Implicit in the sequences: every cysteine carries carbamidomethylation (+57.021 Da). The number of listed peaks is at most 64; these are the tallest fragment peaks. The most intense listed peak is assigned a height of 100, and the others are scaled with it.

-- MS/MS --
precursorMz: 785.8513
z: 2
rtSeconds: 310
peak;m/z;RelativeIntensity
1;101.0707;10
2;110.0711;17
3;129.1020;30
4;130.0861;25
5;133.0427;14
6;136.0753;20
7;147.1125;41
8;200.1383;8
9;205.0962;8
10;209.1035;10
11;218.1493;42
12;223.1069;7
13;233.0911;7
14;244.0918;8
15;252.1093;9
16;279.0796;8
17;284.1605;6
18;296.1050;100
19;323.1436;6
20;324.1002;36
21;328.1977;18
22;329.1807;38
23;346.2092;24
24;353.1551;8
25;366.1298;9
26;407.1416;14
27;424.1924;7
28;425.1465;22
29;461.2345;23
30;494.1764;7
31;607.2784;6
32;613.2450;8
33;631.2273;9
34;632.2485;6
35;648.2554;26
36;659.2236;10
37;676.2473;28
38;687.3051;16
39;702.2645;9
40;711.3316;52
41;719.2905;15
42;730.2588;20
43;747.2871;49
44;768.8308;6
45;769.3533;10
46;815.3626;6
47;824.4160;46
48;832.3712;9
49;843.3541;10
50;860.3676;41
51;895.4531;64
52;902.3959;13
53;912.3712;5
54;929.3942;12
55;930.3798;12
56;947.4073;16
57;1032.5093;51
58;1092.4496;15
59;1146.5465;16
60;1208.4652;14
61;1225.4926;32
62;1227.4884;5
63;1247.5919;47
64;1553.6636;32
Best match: CYTNHALSYDQAK 99%
Modifications: only the fixed ones
Calculated mass: 1569.6882 Da
Precursor error: -0.1 ppm
Backbone bonds with an ion: 11 of 12
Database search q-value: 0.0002
Measured neutral mass: 1569.688 Da
Residues the ladder does not order: C1-Y2
Fragment ions:
| m/z | ion |
|---|---|
| 147.1125 | y1 |
| 218.1493 | y2 |
| 346.2092 | y3 |
| 461.2345 | y4 |
| 711.3316 | y6 |
| 824.4160 | y7 |
| 895.4531 | y8 |
| 1032.5093 | y9 |
| 1146.5465 | y10 |
| 1247.5919 | y11 |
| 324.1002 | b2 |
| 425.1465 | b3 |
| 676.2473 | b5 |
| 747.2871 | b6 |
| 860.3676 | b7 |
| 947.4073 | b8 |
| 1225.4926 | b10 |
| 613.2450 | b10++ |
| 129.1020 | y1-H2O |
| 130.0861 | y1-NH3 |
| 200.1383 | y2-H2O |
| 328.1977 | y3-H2O |
| 329.1807 | y3-NH3 |
| 607.2784 | y5-NH3 |
| 407.1416 | b3-H2O |
| 659.2236 | b5-NH3 |
| 730.2588 | b6-NH3 |
| 843.3541 | b7-NH3 |
| 929.3942 | b8-H2O |
| 930.3798 | b8-NH3 |
| 1092.4496 | b9-H2O |
| 1208.4652 | b10-NH3 |
| 133.0427 | a1 |
| 296.1050 | a2 |
| 648.2554 | a5 |
| 719.2905 | a6 |
| 832.3712 | a7 |
| 209.1035 | internal HA |
| 244.0918 | internal DQ |
| 252.1093 | internal NH |
| 323.1436 | internal NHA |
| 353.1551 | internal TNH |
| 366.1298 | internal SYD |
| 424.1924 | internal TNHA |
| 101.0707 | imm. Q |
| 110.0711 | imm. H |
| 136.0753 | imm. Y |

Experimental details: The data also served to build spectral libraries for DIA and PRM assays of SARS-CoV-2 proteins. Enzyme used for proteolysis: trypsin. Analysis was carried out on Orbitrap Fusion Lumos.